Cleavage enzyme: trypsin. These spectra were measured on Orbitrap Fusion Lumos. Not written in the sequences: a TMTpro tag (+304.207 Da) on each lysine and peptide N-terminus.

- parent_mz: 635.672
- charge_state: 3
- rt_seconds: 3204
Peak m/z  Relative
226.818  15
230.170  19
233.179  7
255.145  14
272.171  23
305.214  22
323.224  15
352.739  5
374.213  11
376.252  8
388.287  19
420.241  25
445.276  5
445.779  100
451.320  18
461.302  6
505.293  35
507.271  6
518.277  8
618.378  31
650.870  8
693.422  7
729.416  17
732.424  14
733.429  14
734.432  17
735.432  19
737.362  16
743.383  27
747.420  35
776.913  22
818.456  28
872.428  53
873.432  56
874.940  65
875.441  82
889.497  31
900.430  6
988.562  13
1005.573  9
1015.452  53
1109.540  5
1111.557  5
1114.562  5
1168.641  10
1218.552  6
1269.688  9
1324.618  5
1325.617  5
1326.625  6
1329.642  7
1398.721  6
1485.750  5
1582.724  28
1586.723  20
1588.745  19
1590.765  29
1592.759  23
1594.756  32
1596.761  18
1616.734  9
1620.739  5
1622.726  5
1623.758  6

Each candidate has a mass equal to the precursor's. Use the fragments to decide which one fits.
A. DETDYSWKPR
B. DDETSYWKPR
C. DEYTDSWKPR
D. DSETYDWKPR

Option D.

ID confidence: firm, 99%
Explained peaks: y(2) (272.171); y(3)(2+) (352.739); y(4)(2+) (445.779); y(5) (1005.573); y(6) (1168.641); y(7) (1269.688); y(8) (1398.721); y(9) (1485.750); y(9)(2+) (743.383); b(1) (420.241); b(2) (507.271); b(4) (737.362); b(5) (900.430); b(6) (1015.452); y(2)-NH3 (255.145); y(5)-NH3 (988.562); a(5) (872.428); intact tag (305.214); a(5) M+1 (873.432)